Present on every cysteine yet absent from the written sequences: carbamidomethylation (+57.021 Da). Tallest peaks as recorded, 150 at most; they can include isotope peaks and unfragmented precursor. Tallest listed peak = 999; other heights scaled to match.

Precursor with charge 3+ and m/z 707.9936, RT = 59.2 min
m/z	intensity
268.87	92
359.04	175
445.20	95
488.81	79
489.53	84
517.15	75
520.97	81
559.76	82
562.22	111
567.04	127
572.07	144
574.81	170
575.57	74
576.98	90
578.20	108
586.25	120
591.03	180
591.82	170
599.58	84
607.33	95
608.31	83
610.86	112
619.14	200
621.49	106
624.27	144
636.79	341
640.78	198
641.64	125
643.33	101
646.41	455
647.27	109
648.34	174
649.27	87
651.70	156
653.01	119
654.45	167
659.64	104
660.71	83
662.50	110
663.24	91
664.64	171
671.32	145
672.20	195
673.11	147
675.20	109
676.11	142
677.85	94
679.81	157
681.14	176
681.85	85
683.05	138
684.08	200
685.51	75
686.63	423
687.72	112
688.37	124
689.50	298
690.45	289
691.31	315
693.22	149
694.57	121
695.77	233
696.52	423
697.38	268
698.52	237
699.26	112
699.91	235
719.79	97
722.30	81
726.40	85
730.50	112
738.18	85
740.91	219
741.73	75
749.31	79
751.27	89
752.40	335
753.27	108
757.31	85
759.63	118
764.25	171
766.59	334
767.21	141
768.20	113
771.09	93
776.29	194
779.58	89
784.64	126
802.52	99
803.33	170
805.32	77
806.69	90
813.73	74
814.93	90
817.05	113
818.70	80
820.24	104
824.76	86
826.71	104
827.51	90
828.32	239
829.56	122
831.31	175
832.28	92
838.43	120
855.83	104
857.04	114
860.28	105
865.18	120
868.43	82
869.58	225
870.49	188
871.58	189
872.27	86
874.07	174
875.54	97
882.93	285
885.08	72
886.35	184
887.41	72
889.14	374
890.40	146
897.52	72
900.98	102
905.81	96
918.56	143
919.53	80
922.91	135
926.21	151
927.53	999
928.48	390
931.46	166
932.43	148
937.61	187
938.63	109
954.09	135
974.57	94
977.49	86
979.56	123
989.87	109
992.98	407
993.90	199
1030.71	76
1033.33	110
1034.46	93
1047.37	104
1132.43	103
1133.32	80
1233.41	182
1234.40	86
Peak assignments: y5 at 624.27 | y11²⁺ at 648.34 | b11²⁺ at 685.51 | y7 at 752.40 | y7 M+1 at 753.27 | b14²⁺ at 806.69 | y8 at 889.14 | y16²⁺ at 927.53 | y17²⁺ at 992.98 | b9 at 1047.37 | y10 at 1132.43 | y10 M+1 at 1133.32 | b10 at 1233.41 | b10 M+1 at 1234.40
Call: HMDGISWYGWHGANYSLK (99%)
Modifications: none; Explained intensity: 14%; Observed mass: 2120.959 Da; Order not fixed by the main ion series: D3-W7, G12-A13, Y15-K18

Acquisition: Proteins were subjected to digestion with trypsin. Spectra were acquired by CID fragmentation. MS2 resolution: low (0.5 m/z tolerance).